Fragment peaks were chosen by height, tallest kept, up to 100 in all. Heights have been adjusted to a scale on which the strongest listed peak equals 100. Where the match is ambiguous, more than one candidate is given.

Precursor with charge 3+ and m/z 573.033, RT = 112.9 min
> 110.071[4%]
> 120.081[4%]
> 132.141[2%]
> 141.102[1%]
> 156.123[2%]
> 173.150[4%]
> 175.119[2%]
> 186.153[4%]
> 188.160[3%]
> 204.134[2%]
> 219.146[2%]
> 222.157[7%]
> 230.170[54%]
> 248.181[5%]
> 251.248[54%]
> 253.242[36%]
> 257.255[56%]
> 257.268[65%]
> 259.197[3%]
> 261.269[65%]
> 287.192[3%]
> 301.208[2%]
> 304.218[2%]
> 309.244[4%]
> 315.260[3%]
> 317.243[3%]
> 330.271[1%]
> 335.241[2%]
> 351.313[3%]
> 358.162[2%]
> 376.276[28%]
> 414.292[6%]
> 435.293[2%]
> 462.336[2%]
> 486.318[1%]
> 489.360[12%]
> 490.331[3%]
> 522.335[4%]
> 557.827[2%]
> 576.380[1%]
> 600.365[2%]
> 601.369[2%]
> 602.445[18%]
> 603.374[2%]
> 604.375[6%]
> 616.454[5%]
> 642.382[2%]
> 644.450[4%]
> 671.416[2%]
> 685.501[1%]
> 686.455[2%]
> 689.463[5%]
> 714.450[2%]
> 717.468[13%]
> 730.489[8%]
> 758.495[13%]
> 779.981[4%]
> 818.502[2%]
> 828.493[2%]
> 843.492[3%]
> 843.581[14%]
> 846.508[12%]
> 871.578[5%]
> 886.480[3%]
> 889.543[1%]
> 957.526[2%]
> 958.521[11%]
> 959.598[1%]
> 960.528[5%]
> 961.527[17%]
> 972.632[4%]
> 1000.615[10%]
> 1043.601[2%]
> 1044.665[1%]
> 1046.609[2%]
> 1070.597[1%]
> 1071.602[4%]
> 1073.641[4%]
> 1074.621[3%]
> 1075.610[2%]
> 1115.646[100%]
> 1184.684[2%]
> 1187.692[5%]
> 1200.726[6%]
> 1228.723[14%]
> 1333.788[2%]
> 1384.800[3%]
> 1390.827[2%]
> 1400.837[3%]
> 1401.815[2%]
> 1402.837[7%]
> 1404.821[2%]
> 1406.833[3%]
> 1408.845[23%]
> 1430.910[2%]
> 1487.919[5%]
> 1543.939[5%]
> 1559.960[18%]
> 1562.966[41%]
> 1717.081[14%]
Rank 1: (+229.16)-GK(+229.16)NLEDLIK(+229.16), probability 99%
PTMs: a TMT 6/10/11-plex tag on the N-terminus, a TMT 6/10/11-plex tag on K2 and a TMT 6/10/11-plex tag on K9
Bond coverage: 8 of 8
Precursor neutral mass: 1716.077 Da
Explained peaks: intact tag (230.170); a1 (259.197); b1 (287.192); int LED (358.162); y1 (376.276); y2 (489.360); y3 (602.445); a2 (616.454); b2 (644.450); b8^2 (671.416); y4 (717.468); b3 (758.495); a4 (843.581); y5 (846.508); b4 (871.578); y6 (959.598); b5 (1000.615); y7 (1073.641); b6 (1115.646); b7 (1228.723); y8 (1430.910); p (1717.081)

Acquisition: Species sampled: Mytilus galloprovincialis. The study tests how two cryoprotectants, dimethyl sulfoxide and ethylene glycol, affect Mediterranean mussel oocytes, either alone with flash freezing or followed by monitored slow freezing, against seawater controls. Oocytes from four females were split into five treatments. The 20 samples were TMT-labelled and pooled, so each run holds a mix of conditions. Recorded for this sample: material: oocytes; multiplexed conditions: seawater control, DMSO 1.5 M, ethylene glycol 1.5 M, each cryoprotectant with flash freezing or monitored slow freezing; fraction: 6. Protein cleavage by trypsin. MS/MS acquired on LTQ Orbitrap Elite.